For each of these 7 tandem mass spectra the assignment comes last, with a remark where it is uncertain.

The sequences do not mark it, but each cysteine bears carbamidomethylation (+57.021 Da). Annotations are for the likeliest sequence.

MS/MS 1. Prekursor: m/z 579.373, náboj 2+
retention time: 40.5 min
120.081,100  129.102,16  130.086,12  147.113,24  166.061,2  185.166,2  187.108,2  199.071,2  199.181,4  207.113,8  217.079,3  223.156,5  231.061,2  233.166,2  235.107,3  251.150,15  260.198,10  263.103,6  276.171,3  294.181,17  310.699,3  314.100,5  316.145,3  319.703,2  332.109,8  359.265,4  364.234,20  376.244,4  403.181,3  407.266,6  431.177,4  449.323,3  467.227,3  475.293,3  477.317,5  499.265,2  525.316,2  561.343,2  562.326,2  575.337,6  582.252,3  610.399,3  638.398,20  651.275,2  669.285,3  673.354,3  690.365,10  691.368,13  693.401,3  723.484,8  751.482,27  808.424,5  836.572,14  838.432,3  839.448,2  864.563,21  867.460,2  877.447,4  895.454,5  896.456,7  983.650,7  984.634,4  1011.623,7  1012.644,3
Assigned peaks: 120.081 (imm. F), 751.482 (b(7)+), 147.113 (y(1)+), 864.563 (b(8)+), 638.398 (b(6)+), 294.181 (y(2)+), 129.102 (y(1)-H2O+), 836.572 (a(8)+), 130.086 (y(1)-NH3+), 723.484 (a(7)+), 1011.623 (b(9)+), 407.266 (y(3)+), 376.244 (b(7)++), 276.171 (y(2)-H2O+), 610.399 (a(6)+), 310.699 (b(6)-H2O++), 525.316 (b(5)+), 319.703 (b(6)++)
Suggested sequence: RGIPTLLLFK [98%]

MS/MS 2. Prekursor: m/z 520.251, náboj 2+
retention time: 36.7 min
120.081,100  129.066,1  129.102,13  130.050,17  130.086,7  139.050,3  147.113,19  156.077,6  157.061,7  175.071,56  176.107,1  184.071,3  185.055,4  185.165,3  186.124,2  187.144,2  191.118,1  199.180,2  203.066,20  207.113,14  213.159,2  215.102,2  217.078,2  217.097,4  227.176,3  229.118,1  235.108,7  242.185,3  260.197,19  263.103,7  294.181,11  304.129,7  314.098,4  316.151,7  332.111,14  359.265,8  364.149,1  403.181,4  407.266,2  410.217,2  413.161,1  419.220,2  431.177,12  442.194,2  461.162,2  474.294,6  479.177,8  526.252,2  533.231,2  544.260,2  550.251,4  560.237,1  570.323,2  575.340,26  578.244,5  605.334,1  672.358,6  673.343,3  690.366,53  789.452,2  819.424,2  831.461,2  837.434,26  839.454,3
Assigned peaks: 120.081 (imm. F), 175.071 (a(2)+), 690.366 (y(6)+), 837.434 (y(7)+), 575.340 (y(5)+), 203.066 (b(2)+), 260.197 (y(2)+), 147.113 (y(1)+), 332.111 (internal-DTD), 207.113 (internal-SF-CO), 129.102 (y(1)-H2O+), 431.177 (internal-DTDV), 359.265 (y(3)+), 479.177 (internal-FDTD), 263.103 (internal-FD), 316.151 (internal-TDV), 130.086 (y(1)-NH3+), 235.108 (internal-SF), 672.358 (y(6)-H2O+), 474.294 (y(4)+), 314.098 (internal-DTD-H2O), 185.055 (b(2)-H2O+), 217.097 (internal-SF-H2O), 185.165 (internal-VL-CO), 673.343 (y(6)-NH3+), 242.185 (y(2)-H2O+), 819.424 (y(7)-H2O+), 419.220 (y(7)++), 213.159 (internal-VL), 410.217 (y(7)-H2O++), 215.102 (internal-DV), 364.149 (internal-FDT)
Suggested sequence: DSFDTDVLK [99%]

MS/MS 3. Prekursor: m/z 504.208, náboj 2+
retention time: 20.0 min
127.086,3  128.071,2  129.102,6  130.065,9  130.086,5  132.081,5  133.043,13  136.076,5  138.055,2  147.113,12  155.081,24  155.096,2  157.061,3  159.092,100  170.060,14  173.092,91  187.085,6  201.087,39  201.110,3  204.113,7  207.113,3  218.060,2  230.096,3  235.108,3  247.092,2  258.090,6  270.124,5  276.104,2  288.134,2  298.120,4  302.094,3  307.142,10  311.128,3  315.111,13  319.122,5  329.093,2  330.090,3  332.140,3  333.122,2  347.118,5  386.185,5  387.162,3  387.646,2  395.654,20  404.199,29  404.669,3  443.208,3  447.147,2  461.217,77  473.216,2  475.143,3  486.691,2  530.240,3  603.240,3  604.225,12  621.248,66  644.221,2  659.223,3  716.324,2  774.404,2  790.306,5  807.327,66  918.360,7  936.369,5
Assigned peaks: 159.092 (imm. W), 173.092 (a(2)+), 461.217 (y(4)+), 807.327 (y(6)+), 621.248 (y(5)+), 201.087 (b(2)+), 404.199 (y(3)+), 155.081 (internal-GP), 395.654 (y(6)-NH3++), 315.111 (internal-CGP), 133.043 (imm. C(cam)), 147.113 (y(1)+), 307.142 (y(2)+), 918.360 (y(7)-H2O+), 258.090 (internal-PC), 129.102 (y(1)-H2O+), 130.086 (y(1)-NH3+), 319.122 (internal-WC-CO), 347.118 (internal-WC), 790.306 (y(6)-NH3+), 386.185 (y(3)-H2O+), 936.369 (y(7)+), 127.086 (internal-GP-CO), 311.128 (y(5)++), 475.143 (internal-CGPC), 443.208 (y(4)-H2O+), 230.096 (internal-PC-CO), 387.162 (b(3)+), 218.060 (internal-CG)
Suggested sequence: AEWCGPCK [99%]

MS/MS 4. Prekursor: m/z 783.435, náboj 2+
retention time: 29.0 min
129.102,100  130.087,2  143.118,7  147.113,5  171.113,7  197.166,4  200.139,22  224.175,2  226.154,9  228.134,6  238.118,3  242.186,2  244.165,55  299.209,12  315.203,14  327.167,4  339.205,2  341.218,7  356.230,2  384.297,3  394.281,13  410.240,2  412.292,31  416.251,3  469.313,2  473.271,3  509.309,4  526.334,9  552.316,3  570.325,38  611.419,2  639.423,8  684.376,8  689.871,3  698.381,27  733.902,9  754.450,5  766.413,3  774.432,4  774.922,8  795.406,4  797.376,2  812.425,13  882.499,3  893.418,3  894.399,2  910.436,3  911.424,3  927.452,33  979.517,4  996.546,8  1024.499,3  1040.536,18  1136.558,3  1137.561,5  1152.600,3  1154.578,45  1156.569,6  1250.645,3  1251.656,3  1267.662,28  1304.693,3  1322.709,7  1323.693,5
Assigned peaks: 129.102 (y(1)-H2O+), 244.165 (y(2)+), 1154.578 (y(11)+), 570.325 (y(6)+), 927.452 (y(9)+), 412.292 (b(4)+), 1267.662 (y(12)+), 698.381 (y(13)++), 200.139 (internal-AK), 1040.536 (y(10)+), 315.203 (y(3)+), 812.425 (y(8)+), 394.281 (b(4)-H2O+), 299.209 (b(3)+), 526.334 (b(5)+), 226.154 (y(2)-H2O+), 733.902 (y(14)++), 996.546 (b(9)+), 774.922 (precursor-NH3++), 639.423 (b(6)+), 171.113 (b(2)+), 1322.709 (b(13)+), 143.118 (a(2)+), 341.218 (internal-LNI), 228.134 (internal-LN), 147.113 (y(1)+), 1137.561 (y(11)-NH3+), 754.450 (b(7)+), 795.406 (y(8)-NH3+), 509.309 (b(5)-NH3+), 327.167 (internal-PGTA), 979.517 (b(9)-NH3+), 774.432 (precursor-H2O++), 1251.656 (y(12)-NH3+ isotope), 416.251 (y(4)+), 1304.693 (b(13)-H2O+), 689.871 (y(13)-NH3++), 882.499 (b(8)+), 552.316 (y(6)-H2O+), 1250.645 (y(12)-NH3+), 473.271 (y(5)+), 384.297 (a(4)+), 242.186 (internal-KL), 356.230 (internal-KLN), 469.313 (internal-KLNI), 611.419 (a(6)+), 130.087 (y(1)-NH3+)
Suggested sequence: VAKLNIDQNPGTAPK [99%]

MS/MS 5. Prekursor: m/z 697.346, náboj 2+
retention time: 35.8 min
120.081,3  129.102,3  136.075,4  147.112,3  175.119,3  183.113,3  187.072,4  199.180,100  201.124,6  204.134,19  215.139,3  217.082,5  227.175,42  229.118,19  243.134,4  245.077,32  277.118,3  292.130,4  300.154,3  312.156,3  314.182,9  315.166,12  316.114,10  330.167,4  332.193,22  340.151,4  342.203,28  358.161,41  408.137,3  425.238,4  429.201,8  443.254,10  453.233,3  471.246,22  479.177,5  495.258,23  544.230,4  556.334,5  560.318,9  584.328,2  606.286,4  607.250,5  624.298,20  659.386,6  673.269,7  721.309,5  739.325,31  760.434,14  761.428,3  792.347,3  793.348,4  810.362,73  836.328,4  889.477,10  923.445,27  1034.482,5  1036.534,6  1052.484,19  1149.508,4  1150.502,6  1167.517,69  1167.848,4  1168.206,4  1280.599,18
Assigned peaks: 199.180 (a(2)+), 810.362 (y(7)+), 1167.517 (y(10)+), 227.175 (b(2)+), 358.161 (internal-LDE), 245.077 (internal-DE), 739.325 (y(6)+), 342.203 (b(3)+), 923.445 (y(8)+), 495.258 (y(4)+), 332.193 (y(3)+), 471.246 (b(4)+), 624.298 (y(5)+), 204.134 (y(2)+), 229.118 (internal-LD), 1052.484 (y(9)+), 1280.599 (y(11)+), 315.166 (y(3)-NH3+), 316.114 (internal-ADE), 314.182 (y(3)-H2O+), 429.201 (internal-DEIA), 201.124 (internal-LD-CO), 1034.482 (y(9)-H2O+), 217.082 (internal-DE-CO), 479.177 (internal-ADEY), 721.309 (y(6)-H2O+), 556.334 (a(5)+), 606.286 (y(5)-H2O+), 292.130 (internal-YQ), 136.075 (imm. Y), 243.134 (internal-EI), 187.072 (internal-AD), 340.151 (internal-LDE-H2O), 1149.508 (y(10)-H2O+), 215.139 (internal-EI-CO), 129.102 (y(1)-H2O+), 147.112 (y(1)+), 300.154 (internal-IAD), 792.347 (y(7)-H2O+), 453.233 (b(4)-H2O+), 408.137 (internal-DEY), 584.328 (b(5)+)
Suggested sequence: ILDEIADEYQGK [99%]

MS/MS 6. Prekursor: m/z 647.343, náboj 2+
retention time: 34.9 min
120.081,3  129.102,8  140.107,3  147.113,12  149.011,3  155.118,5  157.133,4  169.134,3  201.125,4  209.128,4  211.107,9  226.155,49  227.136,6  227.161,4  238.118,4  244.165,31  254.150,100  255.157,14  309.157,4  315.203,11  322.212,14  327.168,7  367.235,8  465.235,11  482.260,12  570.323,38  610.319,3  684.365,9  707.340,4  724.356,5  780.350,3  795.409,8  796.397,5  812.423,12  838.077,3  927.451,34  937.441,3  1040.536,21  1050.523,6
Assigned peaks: 254.150 (b(2)+), 226.155 (a(2)+), 570.323 (y(6)+), 927.451 (y(9)+), 244.165 (y(2)+), 1040.536 (y(10)+), 147.113 (y(1)+), 482.260 (b(4)+), 812.423 (y(8)+), 315.203 (y(3)+), 465.235 (b(4)-NH3+), 684.365 (y(7)+), 367.235 (b(3)+), 129.102 (y(1)-H2O+), 327.168 (internal-PGTA), 1050.523 (b(10)+), 227.136 (y(2)-NH3+), 724.356 (b(6)+), 707.340 (b(6)-NH3+), 140.107 (b(1)+), 610.319 (b(5)+)
Suggested sequence: (+26.02)-LNIDQNPGTAPK [80%]; alternatively none of these [20%]

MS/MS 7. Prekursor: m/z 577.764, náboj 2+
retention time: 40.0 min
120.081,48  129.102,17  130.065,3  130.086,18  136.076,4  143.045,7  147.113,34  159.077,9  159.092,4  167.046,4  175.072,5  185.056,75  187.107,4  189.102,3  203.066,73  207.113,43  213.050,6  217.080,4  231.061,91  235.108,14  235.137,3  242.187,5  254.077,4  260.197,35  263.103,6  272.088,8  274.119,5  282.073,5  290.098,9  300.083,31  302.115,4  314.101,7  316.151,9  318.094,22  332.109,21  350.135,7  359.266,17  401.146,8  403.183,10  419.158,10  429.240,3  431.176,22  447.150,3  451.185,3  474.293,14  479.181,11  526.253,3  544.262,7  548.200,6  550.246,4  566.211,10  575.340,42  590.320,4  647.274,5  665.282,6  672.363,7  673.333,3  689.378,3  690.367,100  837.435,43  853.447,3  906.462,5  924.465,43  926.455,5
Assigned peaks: 690.367 (y(6)+), 231.061 (b(2)+), 203.066 (a(2)+), 120.081 (imm. F), 924.465 (y(8)+), 207.113 (internal-SF-CO), 837.435 (y(7)+), 575.340 (y(5)+), 260.197 (y(2)+), 147.113 (y(1)+), 300.083 (b(3)-H2O+), 318.094 (b(3)+), 431.176 (internal-DTDV), 332.109 (internal-DTD), 130.086 (y(1)-NH3+), 359.266 (y(3)+), 129.102 (y(1)-H2O+), 474.293 (y(4)+), 235.108 (internal-SF), 479.181 (internal-FDTD), 316.151 (internal-TDV), 290.098 (a(3)+), 350.135 (internal-DSF), 672.363 (y(6)-H2O+), 314.101 (internal-DTD-H2O), 213.050 (b(2)-H2O+), 263.103 (internal-FD), 906.462 (y(8)-H2O+), 242.187 (y(2)-H2O+), 217.080 (internal-DT), 447.150 (b(4)-H2O+), 451.185 (internal-SFDT)
Suggested sequence: DDSFDTDVLK [99%]

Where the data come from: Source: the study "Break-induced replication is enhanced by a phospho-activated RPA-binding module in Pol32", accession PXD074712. Organisms in this study: Escherichia coli and Saccharomyces cerevisiae. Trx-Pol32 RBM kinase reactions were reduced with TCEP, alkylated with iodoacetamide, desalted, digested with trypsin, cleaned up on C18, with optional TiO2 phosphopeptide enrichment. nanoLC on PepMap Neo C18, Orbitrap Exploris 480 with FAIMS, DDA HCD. Digested with trypsin. Which instrument and fragmentation? Orbitrap Exploris 480 and HCD.